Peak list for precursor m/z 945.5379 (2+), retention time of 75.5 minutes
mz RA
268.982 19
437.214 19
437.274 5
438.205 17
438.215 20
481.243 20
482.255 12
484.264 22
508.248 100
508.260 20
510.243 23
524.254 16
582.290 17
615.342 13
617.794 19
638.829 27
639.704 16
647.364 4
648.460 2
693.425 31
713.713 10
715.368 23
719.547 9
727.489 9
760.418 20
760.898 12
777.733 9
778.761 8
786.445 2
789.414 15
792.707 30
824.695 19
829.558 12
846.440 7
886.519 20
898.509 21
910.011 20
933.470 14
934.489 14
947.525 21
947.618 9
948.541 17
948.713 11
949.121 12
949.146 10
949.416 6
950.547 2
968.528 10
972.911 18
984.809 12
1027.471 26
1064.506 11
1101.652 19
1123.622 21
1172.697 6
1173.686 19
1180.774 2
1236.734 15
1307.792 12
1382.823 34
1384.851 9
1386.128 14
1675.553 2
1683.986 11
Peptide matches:
- AHVEAPIAGSMVLAAVLLK	almost certain
Modifications: none | Elemental formula: C86H148N22O23S | Calculated monoisotopic mass: 1889.0808 Da | Mass error: -10.4 ppm | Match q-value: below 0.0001 | Observed mass: 1889.061 Da
Peaks accounted for: 437.214 b4+, 508.248 b5+, 582.290 b12++, 638.829 b13++, 727.489 y7+, 789.414 b8+, 846.440 b9+, 910.011 y18++, 933.470 b10+, 1064.506 b11+, 1101.652 y11+, 1172.697 y12+, 1382.823 y14+

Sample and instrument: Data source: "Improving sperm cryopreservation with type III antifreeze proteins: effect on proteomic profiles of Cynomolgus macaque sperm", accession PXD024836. Sample details: organism: Macaca fascicularis; material: sperm. Enzyme: trypsin. What were the spectra measured on? timsTOF Pro.